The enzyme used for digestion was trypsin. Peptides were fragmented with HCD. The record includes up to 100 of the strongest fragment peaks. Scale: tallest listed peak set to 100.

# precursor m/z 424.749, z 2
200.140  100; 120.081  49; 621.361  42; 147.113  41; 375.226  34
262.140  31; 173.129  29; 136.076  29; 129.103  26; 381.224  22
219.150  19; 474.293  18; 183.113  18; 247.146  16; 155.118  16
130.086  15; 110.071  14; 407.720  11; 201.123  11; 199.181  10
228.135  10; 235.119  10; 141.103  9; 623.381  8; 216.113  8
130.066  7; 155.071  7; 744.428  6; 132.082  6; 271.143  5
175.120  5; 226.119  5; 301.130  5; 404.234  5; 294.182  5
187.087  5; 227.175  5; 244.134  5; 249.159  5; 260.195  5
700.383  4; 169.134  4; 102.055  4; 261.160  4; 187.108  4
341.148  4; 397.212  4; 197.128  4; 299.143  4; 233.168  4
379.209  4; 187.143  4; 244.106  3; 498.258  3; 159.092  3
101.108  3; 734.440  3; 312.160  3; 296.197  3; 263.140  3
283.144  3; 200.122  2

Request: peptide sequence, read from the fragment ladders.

For precursor m/z 424.749 and charge 2+: neutral mass 847.483 Da.

Starting from water plus a proton (19.018), the y series reads from the C-terminus:
y1 147.113: +128.095 = K
y2 262.140: +115.027 = D
y3 375.226: +113.086 = L/I
y4 474.293: +99.067 = V
y5 621.361: +147.068 = F
y6 734.440: +113.079 = L/I
Mass difference, last y ion to MH+: 114.05 = N

The matched peptide reads NIFVLDK and has a calculated mass of 847.480 Da. Telling L from I takes more than these masses.

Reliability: 99%
Interpreted peaks: [(200.140, "a2"), (120.081, "immonium F"), (621.361, "y5"), (147.113, "y1"), (375.226, "y3"), (262.140, "y2"), (129.103, "y1-H2O"), (219.150, "internal FV-CO"), (474.293, "y4"), (247.146, "internal FV"), (130.086, "y1-NH3"), (228.135, "b2"), (261.160, "internal IF"), (101.108, "immonium K"), (734.440, "y6")]